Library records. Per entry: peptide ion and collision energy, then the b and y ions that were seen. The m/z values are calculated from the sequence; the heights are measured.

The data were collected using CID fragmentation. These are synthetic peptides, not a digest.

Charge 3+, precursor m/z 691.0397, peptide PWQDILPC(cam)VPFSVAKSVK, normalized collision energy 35
(284.139, 21) = b2+
(333.213, 4) = y3+
(359.727, 2) = y7++
(412.198, 14) = b3+
(461.308, 2) = y4+
(481.787, 62) = y9++
(527.225, 18) = b4+
(531.321, 4) = y10++
(532.345, 8) = y5+
(611.337, 2) = y11++
(631.414, 5) = y6+
(640.309, 23) = b5+
(659.863, 100) = y12++
(716.405, 30) = y13++
(718.446, 13) = y7+
(753.393, 53) = b6+
(772.947, 17) = y14++
(830.461, 38) = y15++
(850.446, 1) = b7+
(865.514, 6) = y8+
(894.490, 84) = y16++
(913.469, 6) = b16++
(962.567, 81) = y9+
(987.529, 15) = y17++
(1010.476, 13) = b8+
(1061.635, 5) = y10+
(1109.545, 16) = b9+
(1221.666, 2) = y11+
(1318.719, 8) = y12+

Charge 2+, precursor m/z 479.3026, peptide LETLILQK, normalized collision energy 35
(243.134, 37) = b2+
(275.171, 2) = y2+
(344.182, 6) = b3+
(388.255, 12) = y3+
(457.266, 4) = b4+
(501.340, 12) = y4+
(570.350, 6) = b5+
(614.424, 12) = y5+
(683.434, 4) = b6+
(715.471, 100) = y6+
(811.492, 4) = b7+
(844.514, 4) = y7+

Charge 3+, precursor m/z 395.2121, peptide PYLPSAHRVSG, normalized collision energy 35
(163.071, 3) = y2+
(261.123, 30) = b2+
(262.140, 6) = y3+
(278.154, 38) = y5++
(313.672, 7) = y6++
(357.188, 11) = y7++
(374.207, 14) = b3+
(383.698, 8) = b7++
(405.714, 81) = y8++
(418.241, 17) = y4+
(461.748, 100) = b8++
(471.260, 2) = b4+
(511.283, 5) = b9++
(543.788, 45) = y10++
(555.300, 24) = y5+
(558.292, 4) = b5+
(626.337, 8) = y6+
(629.329, 4) = b6+
(713.369, 9) = y7+
(810.422, 15) = y8+

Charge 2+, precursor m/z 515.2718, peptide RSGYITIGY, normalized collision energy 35
(182.081, 23) = y1+
(239.103, 57) = y2+
(339.682, 1) = b6++
(352.187, 17) = y3+
(396.224, 6) = b7++
(424.735, 30) = b8++
(453.234, 18) = y4+
(464.225, 4) = b4+
(566.318, 4) = y5+
(577.309, 23) = b5+
(678.357, 29) = b6+
(791.441, 100) = b7+
(848.462, 46) = b8+

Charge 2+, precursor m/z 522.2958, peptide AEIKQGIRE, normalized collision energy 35
(201.087, 9) = b2+
(285.666, 1) = b5++
(304.162, 8) = y2+
(314.171, 5) = b3+
(365.714, 17) = y6++
(370.719, 3) = b7++
(417.246, 4) = y3+
(422.256, 100) = y7++
(442.266, 3) = b4+
(448.769, 18) = b8++
(474.267, 33) = y4+
(486.777, 3) = y8++
(570.325, 8) = b5+
(602.326, 60) = y5+
(730.421, 21) = y6+
(740.430, 3) = b7+
(843.505, 6) = y7+

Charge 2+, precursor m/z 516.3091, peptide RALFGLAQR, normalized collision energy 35
(175.119, 57) = y1+
(228.146, 7) = b2+
(244.153, 2) = y4++
(272.664, 2) = y5++
(273.163, 2) = b5++
(303.178, 7) = y2+
(329.705, 3) = b6++
(341.230, 16) = b3+
(365.224, 7) = b7++
(374.215, 12) = y3+
(402.740, 3) = y7++
(429.253, 3) = b8++
(487.299, 16) = y4+
(488.298, 29) = b4+
(544.320, 35) = y5+
(545.319, 45) = b5+
(658.404, 99) = b6+
(691.389, 46) = y6+
(729.441, 93) = b7+
(804.473, 64) = y7+
(857.499, 94) = b8+
(875.510, 100) = y8+

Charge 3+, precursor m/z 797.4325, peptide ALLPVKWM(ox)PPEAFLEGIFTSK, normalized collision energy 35
(298.213, 4) = b3+
(335.193, 2) = y3+
(478.275, 2) = b8++
(482.261, 6) = y4+
(526.802, 1) = b9++
(595.345, 3) = y5+
(639.849, 3) = b11++
(652.366, 8) = y6+
(669.851, 1) = y12++
(675.368, 3) = b12++
(718.377, 24) = y13++
(748.902, 8) = b13++
(781.409, 8) = y7+
(805.444, 2) = b14++
(869.965, 10) = b15++
(894.493, 6) = y8+
(898.476, 4) = b16++
(948.982, 2) = y16++
(955.018, 6) = b17++
(955.543, 26) = b8+
(998.516, 2) = y17++
(1028.552, 7) = b18++
(1041.562, 9) = y9+
(1047.042, 100) = y18++
(1052.596, 2) = b9+
(1079.076, 3) = b19++
(1103.584, 13) = y19++
(1112.599, 3) = y10+
(1122.592, 2) = b20++
(1435.747, 2) = y13+

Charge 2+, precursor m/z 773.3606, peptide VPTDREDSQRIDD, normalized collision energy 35
(413.203, 2) = b4+
(518.257, 2) = y4+
(567.263, 44) = y9++
(569.304, 3) = b5+
(592.786, 13) = b10++
(624.776, 3) = y10++
(649.328, 7) = b11++
(675.300, 10) = y11++
(698.347, 11) = b6+
(706.842, 100) = b12++
(723.826, 5) = y12++
(733.348, 56) = y6+
(813.374, 49) = b7+
(848.374, 4) = y7+
(900.406, 2) = b8+
(977.417, 2) = y8+
(1028.464, 2) = b9+
(1133.518, 1) = y9+